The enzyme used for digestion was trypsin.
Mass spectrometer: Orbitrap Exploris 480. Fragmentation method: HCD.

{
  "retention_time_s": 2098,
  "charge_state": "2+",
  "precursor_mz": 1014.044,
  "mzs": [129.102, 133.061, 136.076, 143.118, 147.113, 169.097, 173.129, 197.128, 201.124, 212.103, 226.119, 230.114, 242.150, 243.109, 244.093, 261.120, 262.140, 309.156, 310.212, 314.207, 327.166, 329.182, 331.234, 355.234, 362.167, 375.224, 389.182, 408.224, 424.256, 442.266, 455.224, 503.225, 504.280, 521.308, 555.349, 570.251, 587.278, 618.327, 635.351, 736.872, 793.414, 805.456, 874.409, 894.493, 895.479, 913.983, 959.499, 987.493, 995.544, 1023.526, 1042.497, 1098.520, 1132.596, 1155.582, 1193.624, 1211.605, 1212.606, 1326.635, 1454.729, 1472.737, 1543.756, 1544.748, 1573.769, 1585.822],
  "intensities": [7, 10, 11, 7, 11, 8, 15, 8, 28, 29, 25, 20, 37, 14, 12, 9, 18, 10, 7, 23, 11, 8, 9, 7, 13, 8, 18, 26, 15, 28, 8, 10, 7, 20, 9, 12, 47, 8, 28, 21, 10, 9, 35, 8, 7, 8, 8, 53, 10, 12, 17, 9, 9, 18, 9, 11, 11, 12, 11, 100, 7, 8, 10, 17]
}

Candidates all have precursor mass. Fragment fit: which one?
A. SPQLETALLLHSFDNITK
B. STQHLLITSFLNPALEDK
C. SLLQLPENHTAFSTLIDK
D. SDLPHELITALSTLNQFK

C, that is, SLLQLPENHTAFSTLIDK. In terms of matched b and y ions, the counts are 1 for A, 3 for B, 15 for C and 1 for D.

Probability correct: 99%
Annotated peaks: y13 = 1472.737; b4 = 442.266; b2 = 201.124; b3 = 314.207; y13 2+ = 736.872; y2 = 262.140; y14 = 1585.822; a2 = 173.129; b4-H2O = 424.256; y13-H2O = 1454.729; y1 = 147.113; y9 = 995.544; y14 2+ = 793.414; b5 = 555.349; y10 = 1132.596; y8 = 894.493; y3 = 375.224; y16 2+ = 913.983; internal LLQ = 355.234; y1-H2O = 129.102